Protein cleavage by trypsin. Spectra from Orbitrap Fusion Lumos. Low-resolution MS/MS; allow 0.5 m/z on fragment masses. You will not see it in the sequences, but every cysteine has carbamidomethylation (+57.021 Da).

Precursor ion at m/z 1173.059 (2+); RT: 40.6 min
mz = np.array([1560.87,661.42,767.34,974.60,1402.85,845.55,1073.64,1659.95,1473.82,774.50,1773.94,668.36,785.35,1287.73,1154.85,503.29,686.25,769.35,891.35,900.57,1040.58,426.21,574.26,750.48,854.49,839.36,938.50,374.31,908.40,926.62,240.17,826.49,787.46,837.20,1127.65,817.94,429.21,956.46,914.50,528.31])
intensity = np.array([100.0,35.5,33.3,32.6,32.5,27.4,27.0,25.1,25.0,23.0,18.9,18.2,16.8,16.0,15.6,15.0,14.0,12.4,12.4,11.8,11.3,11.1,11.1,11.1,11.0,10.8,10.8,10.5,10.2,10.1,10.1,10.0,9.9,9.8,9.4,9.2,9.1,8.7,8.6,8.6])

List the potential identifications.
EQADQNVSADDVVEALSAELNK
Confidence: 99%

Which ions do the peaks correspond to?
- b2-18, 240.17
- y3, 374.31
- b4-18, 426.21
- y4, 503.29
- y5, 574.26
- y6, 661.42
- b6-18, 668.36
- b6, 686.25
- b7-18, 767.34
- y7, 774.50
- b7, 785.35
- y8, 845.55
- b8-18, 854.49
- y9, 974.60
- b10-18, 1040.58
- y10, 1073.64
- y12, 1287.73
- y13, 1402.85
- y14, 1473.82
- y15, 1560.87
- y16, 1659.95
- y17, 1773.94

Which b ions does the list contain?
b6 and b7.